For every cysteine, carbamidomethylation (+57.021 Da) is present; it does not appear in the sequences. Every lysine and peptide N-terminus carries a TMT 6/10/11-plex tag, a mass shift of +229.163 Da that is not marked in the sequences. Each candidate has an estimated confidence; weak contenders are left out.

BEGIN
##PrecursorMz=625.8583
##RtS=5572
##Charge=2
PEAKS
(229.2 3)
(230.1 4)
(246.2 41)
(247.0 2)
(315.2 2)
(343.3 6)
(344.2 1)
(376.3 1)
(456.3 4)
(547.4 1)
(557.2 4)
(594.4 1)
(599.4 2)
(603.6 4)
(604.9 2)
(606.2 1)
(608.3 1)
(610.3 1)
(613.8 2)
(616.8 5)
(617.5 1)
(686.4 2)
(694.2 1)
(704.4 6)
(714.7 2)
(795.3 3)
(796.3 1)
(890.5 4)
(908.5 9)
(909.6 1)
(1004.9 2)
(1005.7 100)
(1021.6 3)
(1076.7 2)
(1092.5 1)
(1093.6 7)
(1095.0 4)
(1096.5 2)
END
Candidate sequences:
1) ILTFWDAR, 0.99
Modifications: only the fixed ones
Formula: C57[13C]4H92N13[15N]O14
Precursor mass error: -0.1 ppm
Intensity explained: 76%
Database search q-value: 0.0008
Cleavage: one end was not made by the enzyme
What each peak is: 229.2 -> y2-NH3, 246.2 -> y2, 315.2 -> a1, 343.3 -> b1, 456.3 -> b2, 616.8 -> precursor-H2O^2+, 704.4 -> b4, 795.3 -> y6, 796.3 -> y6 13C, 908.5 -> y7, 909.6 -> y7 13C, 1005.7 -> b6

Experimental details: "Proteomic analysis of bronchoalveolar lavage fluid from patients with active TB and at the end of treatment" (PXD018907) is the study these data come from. The sample analysed here came from Homo sapiens. Sample details: material: bronchoalveolar lavage fluid supernatant; mixed groups: active TB pretreatment and end of treatment in one TMT set; extract: albumin and IgG depleted, C18 StageTip fractionated peptides; fraction: fraction 7. Peptides were generated by digestion with trypsin. Mass spectrometer Orbitrap Fusion Lumos, fragmentation CID. Fragment masses are of low resolution, good to about 0.5 m/z.